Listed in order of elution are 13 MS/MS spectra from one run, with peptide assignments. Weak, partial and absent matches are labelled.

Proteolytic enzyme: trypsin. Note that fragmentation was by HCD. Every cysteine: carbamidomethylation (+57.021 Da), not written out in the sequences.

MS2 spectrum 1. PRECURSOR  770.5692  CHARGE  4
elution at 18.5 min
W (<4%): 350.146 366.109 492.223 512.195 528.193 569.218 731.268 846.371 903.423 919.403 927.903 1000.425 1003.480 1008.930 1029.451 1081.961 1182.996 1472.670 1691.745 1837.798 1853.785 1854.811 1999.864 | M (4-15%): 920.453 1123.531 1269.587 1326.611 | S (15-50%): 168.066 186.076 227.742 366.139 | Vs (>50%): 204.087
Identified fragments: no assignments
Suggested sequence: not identified

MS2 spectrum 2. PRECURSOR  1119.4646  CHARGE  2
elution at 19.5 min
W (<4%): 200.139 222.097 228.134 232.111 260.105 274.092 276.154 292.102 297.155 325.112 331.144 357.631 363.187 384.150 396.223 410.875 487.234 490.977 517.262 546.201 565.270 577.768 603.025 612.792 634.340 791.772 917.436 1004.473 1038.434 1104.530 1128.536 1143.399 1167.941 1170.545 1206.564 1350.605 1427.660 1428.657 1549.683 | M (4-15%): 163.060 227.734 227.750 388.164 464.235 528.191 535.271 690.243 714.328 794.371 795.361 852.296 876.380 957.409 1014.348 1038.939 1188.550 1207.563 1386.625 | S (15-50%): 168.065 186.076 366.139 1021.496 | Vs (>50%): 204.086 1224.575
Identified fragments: ox HexNAc-2H2O 168.07 | ox HexNAc-H2O 186.08 | a2 200.14 | ox HexNAc 204.09 | b2 228.13 | internal-CV-CO 232.11 | internal-CV 260.11 | y2 276.15 | internal-CVA 331.14 | y3 363.19 | ox HexHexNAc 366.14 | b3 388.16 | y4 464.24 | b4 487.23 | y5-H2O 517.26 | ox Hex2HexNAc 528.19 | y5 535.27 | Y1^2 612.79 | y6 634.34 | Y2^2 714.33 | y7 794.37 | Y3^2 795.36 | Y4^2 876.38 | Y5^2 957.41 | Y0 1021.50 | Y1 1224.58 | Y2 1427.66 | Y2+i 1428.66
Suggested sequence: NICVATSEK plus an N-glycan near 1216 Da; its composition is open
Conf.: 0.90

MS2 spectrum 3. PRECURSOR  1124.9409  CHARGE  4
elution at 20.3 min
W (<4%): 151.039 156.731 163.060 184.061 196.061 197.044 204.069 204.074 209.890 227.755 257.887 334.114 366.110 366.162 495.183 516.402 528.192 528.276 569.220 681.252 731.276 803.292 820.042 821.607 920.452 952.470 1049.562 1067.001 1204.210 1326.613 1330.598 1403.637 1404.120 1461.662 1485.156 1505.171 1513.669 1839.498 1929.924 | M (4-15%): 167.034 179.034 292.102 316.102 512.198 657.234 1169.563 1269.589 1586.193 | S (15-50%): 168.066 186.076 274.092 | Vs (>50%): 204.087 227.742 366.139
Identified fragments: no assignments
Suggested sequence: not identified

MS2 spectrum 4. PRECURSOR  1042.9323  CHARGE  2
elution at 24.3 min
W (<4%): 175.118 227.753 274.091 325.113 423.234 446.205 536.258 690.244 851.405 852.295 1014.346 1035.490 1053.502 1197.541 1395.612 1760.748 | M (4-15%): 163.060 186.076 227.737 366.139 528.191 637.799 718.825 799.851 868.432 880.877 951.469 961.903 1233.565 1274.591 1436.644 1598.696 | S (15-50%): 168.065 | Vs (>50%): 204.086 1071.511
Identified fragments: ox HexNAc-2H2O 168.07 | y1 175.12 | ox HexNAc-H2O 186.08 | ox HexNAc 204.09 | ox HexHexNAc 366.14 | y3 423.23 | b4 446.21 | ox Hex2HexNAc 528.19 | Y1^2 536.26 | Y2^2 637.80 | Y3^2 718.83 | Y4^2 799.85 | Y0 868.43 | Y5^2 880.88 | Y1 1071.51 | Y2 1274.59 | Y3 1436.64 | Y4 1598.70 | Y5 1760.75
Suggested sequence: MSN[Glycan:HexNAc2Hex5]ITFR
Conf.: 0.90
Calculated mass: 2083.8501 Da; Intensity explained: 82%; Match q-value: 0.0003

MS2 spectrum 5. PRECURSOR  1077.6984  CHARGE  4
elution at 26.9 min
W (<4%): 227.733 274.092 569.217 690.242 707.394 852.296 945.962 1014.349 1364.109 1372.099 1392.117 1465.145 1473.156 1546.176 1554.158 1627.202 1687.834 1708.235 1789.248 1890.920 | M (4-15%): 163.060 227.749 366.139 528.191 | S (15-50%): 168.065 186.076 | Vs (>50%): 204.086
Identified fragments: no assignments
Suggested sequence: unknown

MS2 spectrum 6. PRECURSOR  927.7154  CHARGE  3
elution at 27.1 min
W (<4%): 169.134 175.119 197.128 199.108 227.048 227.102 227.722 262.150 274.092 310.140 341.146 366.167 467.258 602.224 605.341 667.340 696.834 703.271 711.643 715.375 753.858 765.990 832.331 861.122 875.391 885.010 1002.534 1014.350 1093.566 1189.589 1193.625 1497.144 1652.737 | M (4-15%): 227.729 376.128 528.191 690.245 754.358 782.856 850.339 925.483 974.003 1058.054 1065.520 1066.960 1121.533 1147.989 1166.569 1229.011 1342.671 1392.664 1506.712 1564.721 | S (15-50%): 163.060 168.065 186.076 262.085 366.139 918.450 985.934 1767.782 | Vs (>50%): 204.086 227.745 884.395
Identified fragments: ox HexNAc-2H2O 168.07 | y1 175.12 | ox HexNAc-H2O 186.08 | internal-PE-CO 199.11 | ox HexNAc 204.09 | internal-PE 227.10 | b2 262.09 | y2 262.15 | internal-NPE 341.15 | ox HexHexNAc 366.14 | b3 376.13 | ox Hex2HexNAc 528.19 | b5 602.22 | b6 703.27 | Y3^3 711.64 | y6 715.38 | Y0^2 782.86 | b7-H2O 832.33 | b7 850.34 | Y1^2 884.40 | Y2^2 985.93 | Y3^2 1066.96 | Y4^2 1147.99 | y10 1189.59 | Y5^2 1229.01 | Y1 1767.78
Suggested sequence: TCNPETFPLNESR plus an N-glycan near 1216 Da; its composition is open
Conf.: 0.90

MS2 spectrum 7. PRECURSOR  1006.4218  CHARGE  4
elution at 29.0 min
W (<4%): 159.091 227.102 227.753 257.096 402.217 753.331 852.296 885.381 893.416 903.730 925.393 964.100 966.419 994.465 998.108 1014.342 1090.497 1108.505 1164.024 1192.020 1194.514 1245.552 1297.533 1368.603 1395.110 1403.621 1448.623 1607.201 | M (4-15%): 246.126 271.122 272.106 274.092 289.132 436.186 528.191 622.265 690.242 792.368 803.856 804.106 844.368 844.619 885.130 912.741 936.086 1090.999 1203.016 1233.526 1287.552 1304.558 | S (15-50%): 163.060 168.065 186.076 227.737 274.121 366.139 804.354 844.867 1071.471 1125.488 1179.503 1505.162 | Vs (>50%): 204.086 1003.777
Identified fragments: W immonium 159.09 | ox HexNAc-2H2O 168.07 | ox HexNAc-H2O 186.08 | ox HexNAc 204.09 | internal-PE 227.10 | a2 246.13 | b2 274.12 | internal-CK 289.13 | ox HexHexNAc 366.14 | b3 402.22 | y3 436.19 | ox Hex2HexNAc 528.19 | y4 622.27 | y6 792.37 | Y2^4 803.86 | Y2^4+i 804.11 | Y2^4+2i 804.35 | b21^3 844.37 | y7 893.42 | Y5^4 925.39 | Y0^3 936.09 | y8 994.47 | Y1^3 1003.78 | Y2^3 1071.47 | y9-H2O 1090.50 | y9 1108.51 | Y3^3 1125.49 | Y4^3 1179.50 | y20-NH3^2 1194.51 | y20^2 1203.02 | Y5^3 1233.53 | Y0^2 1403.62 | Y1^2 1505.16
Suggested sequence: ICKPESGECINCLHNTTGLWCEK with an N-glycan of about 1216 Da, composition not settled
Conf.: 0.90

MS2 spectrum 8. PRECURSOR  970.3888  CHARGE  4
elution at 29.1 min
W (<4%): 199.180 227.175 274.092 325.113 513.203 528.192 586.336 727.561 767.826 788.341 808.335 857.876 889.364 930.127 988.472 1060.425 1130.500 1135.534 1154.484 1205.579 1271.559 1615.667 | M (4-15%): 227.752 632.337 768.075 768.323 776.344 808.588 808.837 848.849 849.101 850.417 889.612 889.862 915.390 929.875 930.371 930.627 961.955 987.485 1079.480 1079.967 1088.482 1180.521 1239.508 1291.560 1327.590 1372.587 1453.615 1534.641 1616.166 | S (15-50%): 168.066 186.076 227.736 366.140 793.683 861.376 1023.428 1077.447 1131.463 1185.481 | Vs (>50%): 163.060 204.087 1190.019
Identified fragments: no assignments
Suggested sequence: unidentified

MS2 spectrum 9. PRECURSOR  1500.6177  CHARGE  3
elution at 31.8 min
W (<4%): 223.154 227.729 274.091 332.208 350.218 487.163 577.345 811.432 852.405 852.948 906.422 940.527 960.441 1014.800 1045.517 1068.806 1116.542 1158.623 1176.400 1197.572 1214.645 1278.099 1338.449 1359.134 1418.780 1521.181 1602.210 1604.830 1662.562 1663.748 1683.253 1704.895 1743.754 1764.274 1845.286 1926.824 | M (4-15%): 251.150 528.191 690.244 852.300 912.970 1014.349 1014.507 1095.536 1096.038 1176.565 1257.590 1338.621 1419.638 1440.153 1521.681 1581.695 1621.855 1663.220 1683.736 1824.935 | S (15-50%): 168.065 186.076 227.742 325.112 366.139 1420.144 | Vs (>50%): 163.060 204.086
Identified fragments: ox HexNAc-2H2O 168.07 | ox HexNAc-H2O 186.08 | ox HexNAc 204.09 | a2 223.15 | b2 251.15 | ox NeuAc-H2O 274.09 | b3-H2O 332.21 | b3 350.22 | ox HexHexNAc 366.14 | ox Hex2HexNAc 528.19 | b5 577.35 | Y1^2 811.43 | Y2^2 912.97 | b8 940.53 | b10 1158.62 | Y0 1418.78 | Y1 1621.86 | Y2 1824.94
Suggested sequence: HLVNISLYAFNK, glycosylated (about 3081 Da of glycan, composition uncertain)
Conf.: 0.90

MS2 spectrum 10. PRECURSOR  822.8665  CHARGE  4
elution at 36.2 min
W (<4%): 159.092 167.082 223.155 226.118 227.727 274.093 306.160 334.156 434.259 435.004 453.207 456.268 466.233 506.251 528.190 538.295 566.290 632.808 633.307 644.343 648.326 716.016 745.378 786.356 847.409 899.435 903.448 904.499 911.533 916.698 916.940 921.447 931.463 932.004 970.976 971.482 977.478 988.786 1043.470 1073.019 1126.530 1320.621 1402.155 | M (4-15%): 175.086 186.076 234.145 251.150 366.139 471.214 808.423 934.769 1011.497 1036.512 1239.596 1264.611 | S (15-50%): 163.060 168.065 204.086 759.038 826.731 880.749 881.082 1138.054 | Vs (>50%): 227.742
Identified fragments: W immonium 159.09 | ox HexNAc-2H2O 168.07 | ox HexNAc-H2O 186.08 | ox HexNAc 204.09 | internal-HI-CO 223.16 | y2 234.15 | internal-HI 251.15 | a2 306.16 | b2 334.16 | ox HexHexNAc 366.14 | y4 434.26 | b3-H2O 453.21 | b3 471.21 | ox Hex2HexNAc 528.19 | b4-H2O 566.29 | b10^2 632.81 | b10^2+i 633.31 | Y1^3 759.04 | b6 786.36 | y7 808.42 | Y2^3 826.73 | Y3^3 880.75 | Y3^3+i 881.08 | b7 899.44 | Y4^3 934.77 | Y5^3 988.79 | Y1^2 1138.05 | Y2^2 1239.60 | b10 1264.61 | Y3^2 1320.62
Suggested sequence: FWHISDLHLDPN[Glycan:HexNAc2Hex5]YTVSK
Conf.: 0.90
Calculated mass: 3287.4392 Da; Intensity explained: 59%; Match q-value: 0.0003

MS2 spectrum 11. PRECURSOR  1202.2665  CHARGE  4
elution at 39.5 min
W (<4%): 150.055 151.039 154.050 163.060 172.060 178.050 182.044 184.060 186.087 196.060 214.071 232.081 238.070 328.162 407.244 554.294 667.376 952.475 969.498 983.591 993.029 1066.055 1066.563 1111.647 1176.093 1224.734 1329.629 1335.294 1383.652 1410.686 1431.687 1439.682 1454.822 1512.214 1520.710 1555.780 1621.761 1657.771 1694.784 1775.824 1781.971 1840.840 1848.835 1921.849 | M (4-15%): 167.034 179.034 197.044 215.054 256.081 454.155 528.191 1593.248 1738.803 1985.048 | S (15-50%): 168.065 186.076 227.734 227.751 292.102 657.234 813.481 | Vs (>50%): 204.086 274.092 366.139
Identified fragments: ox HexNAc-2H2O 168.07 | ox HexNAc-H2O 186.08 | internal-QG 186.09 | ox HexNAc 204.09 | ox NeuAc-H2O 274.09 | ox NeuAc 292.10 | b3 328.16 | ox HexHexNAc 366.14 | y9^2 407.24 | ox Hex2HexNAc 528.19 | ox HexHexNAcNeuAc 657.23 | y9 813.48 | b9-NH3 952.48 | b9 969.50 | y11 983.59 | Y1^2 993.03 | Y1+Fuc^2 1066.06 | b10 1066.56 | y12 1111.65 | y13 1224.73 | y15 1454.82 | Y0 1781.97 | Y1 1985.05
Suggested sequence: NNVTEIQGIPGAASGLIK with an N-glycan of about 3024 Da, composition not settled
Conf.: 0.90

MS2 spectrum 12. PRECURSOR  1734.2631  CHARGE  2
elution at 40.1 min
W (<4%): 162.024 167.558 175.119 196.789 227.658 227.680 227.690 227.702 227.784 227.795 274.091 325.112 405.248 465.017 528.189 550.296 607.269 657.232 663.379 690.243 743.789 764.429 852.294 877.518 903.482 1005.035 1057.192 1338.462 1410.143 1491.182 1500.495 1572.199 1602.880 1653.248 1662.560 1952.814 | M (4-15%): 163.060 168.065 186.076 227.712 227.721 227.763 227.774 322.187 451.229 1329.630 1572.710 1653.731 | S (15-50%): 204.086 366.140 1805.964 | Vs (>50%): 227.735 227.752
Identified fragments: ox HexNAc-2H2O 168.07 | y1 175.12 | ox HexNAc-H2O 186.08 | ox HexNAc 204.09 | y2 322.19 | ox HexHexNAc 366.14 | y3 451.23 | ox Hex2HexNAc 528.19 | y4 550.30 | y5 663.38 | y6 764.43 | y7 877.52 | Y1^2 903.48 | Y2^2 1005.04 | Y0 1602.88 | Y1 1805.96
Suggested sequence: VDGQLVN[Glycan:HexNAc2Hex9]LTLVEFR
Conf.: 0.90
Calculated mass: 3466.5119 Da; Intensity explained: 35%; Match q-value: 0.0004

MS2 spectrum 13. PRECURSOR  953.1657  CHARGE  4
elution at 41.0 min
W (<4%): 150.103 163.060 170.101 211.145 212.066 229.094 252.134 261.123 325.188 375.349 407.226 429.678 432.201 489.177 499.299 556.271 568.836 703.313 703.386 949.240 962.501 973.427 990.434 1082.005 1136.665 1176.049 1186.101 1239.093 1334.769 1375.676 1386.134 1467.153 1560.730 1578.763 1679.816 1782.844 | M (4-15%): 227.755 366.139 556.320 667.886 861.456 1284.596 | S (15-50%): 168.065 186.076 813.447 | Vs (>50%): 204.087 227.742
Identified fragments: ox HexNAc-2H2O 168.07 | ox HexNAc-H2O 186.08 | ox HexNAc 204.09 | b2-NH3 212.07 | b2 229.09 | internal-PNL 325.19 | ox HexHexNAc 366.14 | b4 489.18 | y4 499.30 | y5 556.32 | b6 703.31 | y6 703.39 | y8 861.46 | y9 962.50 | b8 990.43 | Y1^2 1284.60 | y13 1375.68 | Y2^2 1386.13 | Y3^2 1467.15
Suggested sequence: NNMEITWTPMNATSAFGPNLR plus an N-glycan near 1445 Da; its composition is open
Conf.: 0.90